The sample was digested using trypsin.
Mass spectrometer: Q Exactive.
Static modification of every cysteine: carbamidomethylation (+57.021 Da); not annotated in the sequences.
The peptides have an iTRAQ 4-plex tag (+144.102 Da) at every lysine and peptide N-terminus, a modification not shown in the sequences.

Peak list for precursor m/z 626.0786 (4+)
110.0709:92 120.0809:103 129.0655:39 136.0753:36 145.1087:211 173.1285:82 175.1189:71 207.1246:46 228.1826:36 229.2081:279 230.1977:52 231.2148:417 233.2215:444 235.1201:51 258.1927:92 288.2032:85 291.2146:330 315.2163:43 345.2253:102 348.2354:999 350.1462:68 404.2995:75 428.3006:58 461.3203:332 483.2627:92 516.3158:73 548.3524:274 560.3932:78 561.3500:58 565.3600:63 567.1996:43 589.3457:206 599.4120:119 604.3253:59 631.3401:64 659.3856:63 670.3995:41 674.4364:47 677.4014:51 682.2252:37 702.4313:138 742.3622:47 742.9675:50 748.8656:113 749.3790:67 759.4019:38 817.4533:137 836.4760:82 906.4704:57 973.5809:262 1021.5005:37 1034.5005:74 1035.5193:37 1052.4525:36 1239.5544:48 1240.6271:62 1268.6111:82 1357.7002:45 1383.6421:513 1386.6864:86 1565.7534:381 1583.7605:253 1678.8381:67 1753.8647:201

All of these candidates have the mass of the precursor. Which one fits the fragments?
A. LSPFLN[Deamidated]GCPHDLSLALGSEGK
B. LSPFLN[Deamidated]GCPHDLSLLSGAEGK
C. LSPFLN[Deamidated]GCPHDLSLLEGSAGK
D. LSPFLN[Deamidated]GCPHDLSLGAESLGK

D fits best. Totals of matched b and y ions: 12 for A, 12 for B, 12 for C and 16 for D.

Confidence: confident, 99%
Peaks accounted for:
ion	m/z
H immonium	110.0709
F immonium	120.0809
GA internal	129.0655
tag ion	145.1087
PH-CO internal	207.1246
a1	230.1977
PH internal	235.1201
b1	258.1927
y1	291.2146
b2	345.2253
y2	348.2354
PHD internal	350.1462
y3	461.3203
y4	548.3524
a4	561.3500
b4	589.3457
y5-H2O	659.3856
a5	674.4364
y5	677.4014
b5	702.4313
b12^2	748.8656
b6	817.4533
y18-H2O^2	1021.5005
b8	1034.5005
a10	1240.6271
b10	1268.6111
b11	1383.6421
b13-H2O	1565.7534
b13	1583.7605
b14-H2O	1678.8381
b15	1753.8647